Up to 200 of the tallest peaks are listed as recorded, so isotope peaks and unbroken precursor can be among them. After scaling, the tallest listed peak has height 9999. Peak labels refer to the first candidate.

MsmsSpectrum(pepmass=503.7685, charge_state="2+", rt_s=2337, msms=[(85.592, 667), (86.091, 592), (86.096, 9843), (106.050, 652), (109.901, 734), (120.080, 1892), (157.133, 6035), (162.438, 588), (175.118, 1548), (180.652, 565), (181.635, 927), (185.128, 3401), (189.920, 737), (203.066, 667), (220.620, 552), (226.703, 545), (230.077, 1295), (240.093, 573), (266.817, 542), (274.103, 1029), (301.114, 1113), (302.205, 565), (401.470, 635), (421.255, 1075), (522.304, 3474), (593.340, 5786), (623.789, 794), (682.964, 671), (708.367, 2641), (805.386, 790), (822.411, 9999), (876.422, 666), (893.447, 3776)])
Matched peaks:
ion	m/z
y1+	175.118
y3+	421.255
y4+	522.304
y5+	593.340
y6+	708.367
y7+	822.411
y8+	893.447
b2+	185.128
y7-NH3+	805.386
y8-NH3+	876.422
a2+	157.133
int ND	230.077
int AND	301.114
immonium L/I	86.096
immonium F	120.080
Candidates, best first:
  LANDATFVR (almost certain)
Mods: none; Molecular formula: C44H71N13O14; Backbone bonds with an ion: 7 of 8; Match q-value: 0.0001; Residues the ladder does not order: F7-V8

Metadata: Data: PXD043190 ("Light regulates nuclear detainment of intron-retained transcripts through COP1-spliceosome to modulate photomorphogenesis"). Species of origin: Arabidopsis thaliana. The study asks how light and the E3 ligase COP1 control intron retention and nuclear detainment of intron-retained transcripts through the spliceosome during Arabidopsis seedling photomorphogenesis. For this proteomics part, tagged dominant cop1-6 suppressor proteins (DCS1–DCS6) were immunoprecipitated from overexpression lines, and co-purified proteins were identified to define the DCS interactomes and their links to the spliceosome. Sample conditions: genotype: DCS1 overexpression (YFP tag); treatment: immunoprecipitation bait DCS1 (YFP tag). enzyme=trypsin. The mass spectrometer used was Orbitrap Fusion, with HCD as the fragmentation method.